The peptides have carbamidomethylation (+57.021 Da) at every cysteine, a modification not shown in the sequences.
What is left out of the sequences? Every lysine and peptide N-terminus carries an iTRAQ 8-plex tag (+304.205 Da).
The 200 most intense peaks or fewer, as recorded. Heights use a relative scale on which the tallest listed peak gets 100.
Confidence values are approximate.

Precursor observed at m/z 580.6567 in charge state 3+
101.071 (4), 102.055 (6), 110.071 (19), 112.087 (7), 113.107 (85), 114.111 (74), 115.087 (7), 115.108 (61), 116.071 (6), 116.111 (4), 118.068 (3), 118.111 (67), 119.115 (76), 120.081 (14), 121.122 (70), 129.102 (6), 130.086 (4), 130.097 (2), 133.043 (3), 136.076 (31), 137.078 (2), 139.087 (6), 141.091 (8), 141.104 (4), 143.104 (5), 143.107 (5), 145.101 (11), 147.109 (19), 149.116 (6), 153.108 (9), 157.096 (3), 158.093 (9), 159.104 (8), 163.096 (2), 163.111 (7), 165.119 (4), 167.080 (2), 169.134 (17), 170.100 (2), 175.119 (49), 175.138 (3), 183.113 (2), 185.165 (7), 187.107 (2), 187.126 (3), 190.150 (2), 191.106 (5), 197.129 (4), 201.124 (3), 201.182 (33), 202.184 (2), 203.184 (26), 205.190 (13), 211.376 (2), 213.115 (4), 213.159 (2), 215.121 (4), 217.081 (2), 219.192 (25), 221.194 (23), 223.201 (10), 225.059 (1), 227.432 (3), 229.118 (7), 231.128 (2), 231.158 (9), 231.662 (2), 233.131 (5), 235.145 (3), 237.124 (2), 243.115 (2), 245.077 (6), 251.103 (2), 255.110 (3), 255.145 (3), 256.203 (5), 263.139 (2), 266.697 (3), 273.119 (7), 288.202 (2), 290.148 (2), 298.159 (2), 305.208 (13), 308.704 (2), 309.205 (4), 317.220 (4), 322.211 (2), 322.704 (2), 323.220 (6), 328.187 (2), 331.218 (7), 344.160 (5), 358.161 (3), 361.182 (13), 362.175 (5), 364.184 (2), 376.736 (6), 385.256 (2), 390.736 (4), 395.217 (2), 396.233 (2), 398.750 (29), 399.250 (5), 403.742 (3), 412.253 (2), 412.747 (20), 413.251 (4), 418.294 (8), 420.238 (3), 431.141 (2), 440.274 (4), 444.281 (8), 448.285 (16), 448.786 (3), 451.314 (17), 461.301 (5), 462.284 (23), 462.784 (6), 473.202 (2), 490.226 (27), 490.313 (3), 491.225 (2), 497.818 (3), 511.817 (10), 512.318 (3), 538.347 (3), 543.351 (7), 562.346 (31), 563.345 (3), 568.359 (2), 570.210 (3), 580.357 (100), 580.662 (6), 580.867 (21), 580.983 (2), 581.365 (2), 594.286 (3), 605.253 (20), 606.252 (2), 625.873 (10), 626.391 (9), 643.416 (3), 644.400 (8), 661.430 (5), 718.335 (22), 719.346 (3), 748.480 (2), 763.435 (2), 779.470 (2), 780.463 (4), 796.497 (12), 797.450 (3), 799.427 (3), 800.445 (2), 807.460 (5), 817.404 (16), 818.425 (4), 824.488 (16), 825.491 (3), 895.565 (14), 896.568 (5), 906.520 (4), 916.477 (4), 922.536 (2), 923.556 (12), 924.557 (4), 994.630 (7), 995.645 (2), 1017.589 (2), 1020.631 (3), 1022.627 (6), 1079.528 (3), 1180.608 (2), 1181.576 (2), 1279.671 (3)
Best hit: RVTYVVLDEADR (confident, 99%)
Molecular formula: C69[13C]7H126N21[15N]O24
Theoretical neutral mass: 1738.9521 Da
Bonds covered: 10 of 11
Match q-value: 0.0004
From protein: Probable ATP-dependent RNA helicase DDX46 (DDX46, A0A452G5M9)
Organism: Capra hircus
Neutral mass: 1738.948 Da
Stretches of unproven order: V2-T3
Fragment annotation: immonium E (102.055); immonium R-NH3 (112.087); tag reporter (113.107); tag reporter (114.111); tag reporter (115.108); tag reporter (116.111); tag reporter (118.111); tag reporter (119.115); tag reporter (121.122); immonium Y (136.076); immonium Y 13C (137.078); y1-NH3 (158.093); y1 (175.119); b1++ (231.158); y2-NH3 (273.119); y2 (290.148); b3-H2O++ (322.211); b3-NH3++ (322.704); internal VLD (328.187); b3++ (331.218); y3-NH3 (344.160); internal LDE (358.161); y3 (361.182); internal VTY (364.184); b4-H2O++ (403.742); b4++ (412.747); b4++ 13C (413.251); internal DEAD (431.141); b5++ (462.284); b5++ 13C (462.784); y4-NH3 (473.202); y4 (490.226); y4 13C (491.225); b6++ (511.817); b6++ 13C (512.318); b2-NH3 (543.351); b7++ (568.359); y5 (605.253); y5 13C (606.252); b8++ (625.873); b3-H2O (643.416); b3-NH3 (644.400); b3 (661.430); y6 (718.335); a4 (796.497); b4-NH3 (807.460); y7 (817.404); b4 (824.488); b4 13C (825.491); a5 (895.565); a5 13C (896.568); y8 (916.477); b5 (923.556); b5 13C (924.557); a6 (994.630); b6 (1022.627); y9 (1079.528)

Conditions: Sample source (organism): Capra hircus. Sample conditions: strain: Anhui white goat; material: ovary; itraq mix: prepubertal and pubertal ovaries. Protease for the digest: trypsin. Spectra were acquired on Q Exactive HF.